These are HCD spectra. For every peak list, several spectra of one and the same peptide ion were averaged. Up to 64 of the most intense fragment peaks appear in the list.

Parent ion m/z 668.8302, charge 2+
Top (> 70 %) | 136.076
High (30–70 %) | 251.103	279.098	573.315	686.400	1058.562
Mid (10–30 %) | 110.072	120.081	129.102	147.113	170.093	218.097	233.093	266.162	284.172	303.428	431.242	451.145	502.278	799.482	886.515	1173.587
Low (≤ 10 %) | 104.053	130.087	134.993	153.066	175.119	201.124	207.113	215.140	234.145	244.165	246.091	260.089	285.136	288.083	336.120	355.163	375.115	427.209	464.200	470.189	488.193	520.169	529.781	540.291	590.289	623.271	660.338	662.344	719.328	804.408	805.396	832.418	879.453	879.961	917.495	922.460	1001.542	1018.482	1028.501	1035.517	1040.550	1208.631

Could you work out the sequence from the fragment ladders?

For the precursor at m/z 668.8302 in charge state 2+, the neutral mass is 1335.646 Da.

Beginning at water plus a proton (19.018), read the y ions from the C-terminus:
y1 147.113: +128.095 = K
y2 284.172: +137.059 = H
y3 431.242: +147.070 = F
y4 502.278: +71.036 = A
y5 573.315: +71.037 = A
y6 686.400: +113.085 = L/I
y7 799.482: +113.082 = L/I
y8 886.515: +87.033 = S
y9 1001.542: +115.027 = D
y10 1058.562: +57.020 = G
y11 1173.587: +115.025 = D
From the end of the y ladder to the whole peptide (MH+): 163.07 = Y

Stepping through the b ions from the N-terminus, beginning from a proton (1.007):
b2 279.098: +278.091 = possibly D + Y, or F + M, or M + M(+15.99) (order not shown)
b3 336.120: +57.022 = G
b4 451.145: +115.025 = D

matched_peptide = YDGDSLLAAFHK; calculated_mass = 1335.646 Da. These steps cannot tell L from I.

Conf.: secure
Labelled peaks:
147.113 → y1
284.172 → y2
431.242 → y3
502.278 → y4
573.315 → y5
686.400 → y6
799.482 → y7
886.515 → y8
1001.542 → y9
1058.562 → y10
529.781 → y10++
1173.587 → y11
279.098 → b2
336.120 → b3
451.145 → b4
129.102 → y1-H2O
130.087 → y1-NH3
266.162 → y2-H2O
1040.550 → y10-H2O
520.169 → b5-H2O
251.103 → a2
201.124 → int. SL
260.089 → int. GDS
285.136 → int. FH
288.083 → int. DGD
375.115 → int. DGDS
427.209 → int. AAFH
110.072 → H immonium
120.081 → F immonium
136.076 → Y immonium